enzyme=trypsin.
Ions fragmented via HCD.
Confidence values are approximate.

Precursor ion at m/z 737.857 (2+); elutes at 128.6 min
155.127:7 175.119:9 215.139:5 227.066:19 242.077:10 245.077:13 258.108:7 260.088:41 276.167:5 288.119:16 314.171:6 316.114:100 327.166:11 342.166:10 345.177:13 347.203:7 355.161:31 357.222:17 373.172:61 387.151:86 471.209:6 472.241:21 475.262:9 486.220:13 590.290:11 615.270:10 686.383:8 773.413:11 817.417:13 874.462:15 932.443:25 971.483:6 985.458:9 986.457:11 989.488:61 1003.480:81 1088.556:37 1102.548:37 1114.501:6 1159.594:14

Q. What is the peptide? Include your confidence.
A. {"(+43.01)-DTLVADNLDQATR": "99%"}

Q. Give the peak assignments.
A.
175.119 → y1 +R
276.167 → y2 +T
347.203 → y3 +A
475.262 → y4 +Q
590.290 → y5 +D
817.417 → y7 +NL
932.443 → y8 +D
1003.480 → y9 +A
1102.548 → y10 +V
260.088 → b2 +(+43.01)-DT
373.172 → b3 +L
472.241 → b4 +V
986.457 → y9-NH3
242.077 → b2-H2O
355.161 → b3-H2O
345.177 → a3
215.139 → internal-TL

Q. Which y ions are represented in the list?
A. y1, y2, y3, y4, y5, y7, y8, y9 and y10.

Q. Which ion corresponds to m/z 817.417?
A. That peak, m/z 817.417, is y7: the last 7 residues (NLDQATR), charge 1+.

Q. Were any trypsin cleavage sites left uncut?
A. Zero.